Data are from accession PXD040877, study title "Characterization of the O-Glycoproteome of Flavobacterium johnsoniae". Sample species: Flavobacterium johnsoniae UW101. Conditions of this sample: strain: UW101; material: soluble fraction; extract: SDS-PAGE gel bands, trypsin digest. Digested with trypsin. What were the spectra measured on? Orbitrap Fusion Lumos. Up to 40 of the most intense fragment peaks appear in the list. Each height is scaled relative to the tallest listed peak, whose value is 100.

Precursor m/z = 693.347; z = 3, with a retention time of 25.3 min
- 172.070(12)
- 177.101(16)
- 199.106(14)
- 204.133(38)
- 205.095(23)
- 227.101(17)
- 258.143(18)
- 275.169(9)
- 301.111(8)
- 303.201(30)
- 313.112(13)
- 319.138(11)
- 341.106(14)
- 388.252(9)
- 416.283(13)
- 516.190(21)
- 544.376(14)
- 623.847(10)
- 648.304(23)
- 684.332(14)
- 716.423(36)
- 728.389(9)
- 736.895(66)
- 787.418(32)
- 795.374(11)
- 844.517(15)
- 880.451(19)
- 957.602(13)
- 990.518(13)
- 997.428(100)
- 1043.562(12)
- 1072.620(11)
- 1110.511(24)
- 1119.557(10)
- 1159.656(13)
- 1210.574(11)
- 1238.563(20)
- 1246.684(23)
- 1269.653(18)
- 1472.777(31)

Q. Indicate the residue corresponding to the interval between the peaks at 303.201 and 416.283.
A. The interval measures 113.082 and matches leucine or isoleucine (L/I), residue mass 113.084.

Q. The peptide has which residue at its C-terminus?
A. Lysine (K).

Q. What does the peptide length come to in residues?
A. 20 residues.

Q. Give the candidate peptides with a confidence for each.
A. FGNGETPESSDLKGDKLVGK, probability 0.99

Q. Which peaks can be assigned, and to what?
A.
m/z 204.133: y2
m/z 303.201: y3
m/z 416.283: y4
m/z 544.376: y5
m/z 716.423: y7
m/z 844.517: y8
m/z 957.602: y9
m/z 1072.620: y10
m/z 1159.656: y11
m/z 1246.684: y12
m/z 623.847: y12++
m/z 1472.777: y14
m/z 736.895: y14++
m/z 787.418: y15++
m/z 880.451: y17++
m/z 205.095: b2
m/z 319.138: b3
m/z 728.389: y14-NH3++
m/z 177.101: a2
m/z 172.070: internal GN
m/z 199.106: internal TP
m/z 227.101: internal PE
m/z 301.111: internal NGE
m/z 516.190: internal PESSD

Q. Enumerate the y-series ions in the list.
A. y2, y3, y4, y5, y7, y8, y9, y10, y11, y12, y14, y15 and y17.